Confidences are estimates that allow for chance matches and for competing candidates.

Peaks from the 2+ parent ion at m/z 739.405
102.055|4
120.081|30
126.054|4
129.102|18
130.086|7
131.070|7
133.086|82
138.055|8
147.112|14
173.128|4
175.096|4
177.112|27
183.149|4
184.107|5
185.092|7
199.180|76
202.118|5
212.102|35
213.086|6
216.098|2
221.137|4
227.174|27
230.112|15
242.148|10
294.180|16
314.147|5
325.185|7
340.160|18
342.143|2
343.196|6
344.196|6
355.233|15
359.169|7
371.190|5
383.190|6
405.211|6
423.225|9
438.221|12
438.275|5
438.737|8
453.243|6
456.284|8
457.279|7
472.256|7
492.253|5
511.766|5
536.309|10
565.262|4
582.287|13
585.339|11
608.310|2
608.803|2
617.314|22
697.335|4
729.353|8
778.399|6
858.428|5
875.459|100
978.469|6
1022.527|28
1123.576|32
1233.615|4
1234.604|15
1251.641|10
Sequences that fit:
1. LIQTFPNQLEFK (0.99)
PTMs: none
Chemical formula: C70H108N16O19
Theoretical neutral mass: 1476.7977 Da
Backbone bonds with an ion: 9 of 11
From protein: Small subunit processome component 20 homolog (UTP20, O75691)
Residues: 1548-1559
Residues the ladder does not order: N7-Q8
Assigned peaks:
ion	m/z
y1	147.112
y2	294.180
y3	423.225
y4	536.309
y6	778.399
y7	875.459
y8	1022.527
y8^2	511.766
y9	1123.576
y10	1251.641
b2	227.174
b3	355.233
b4	456.284
y1-H2O	129.102
y1-NH3	130.086
y3-H2O	405.211
y7-NH3	858.428
y10-H2O	1233.615
y10-NH3	1234.604
y10-H2O^2	617.314
b4-H2O	438.275
b5-H2O	585.339
a2	199.180
internal PN-CO	184.107
internal QT-CO	202.118
internal PN	212.102
internal QT	230.112
internal IQ	242.148
internal IQT-H2O	325.185
internal PNQ	340.160
internal IQT	343.196
internal FPN	359.169
internal QLE	371.190
internal PNQL	453.243
internal PNQLE	582.287
internal PNQLEF	729.353
E immonium	102.055
F immonium	120.081

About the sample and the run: Sample origin: Homo sapiens. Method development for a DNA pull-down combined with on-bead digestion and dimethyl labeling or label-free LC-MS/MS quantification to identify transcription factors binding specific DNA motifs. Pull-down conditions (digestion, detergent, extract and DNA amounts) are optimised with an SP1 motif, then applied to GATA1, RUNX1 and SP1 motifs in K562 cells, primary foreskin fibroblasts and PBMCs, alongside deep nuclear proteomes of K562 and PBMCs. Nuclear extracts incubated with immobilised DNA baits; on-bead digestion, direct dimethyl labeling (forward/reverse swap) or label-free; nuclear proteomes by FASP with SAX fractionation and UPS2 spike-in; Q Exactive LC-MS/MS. Acquired with HCD fragmentation.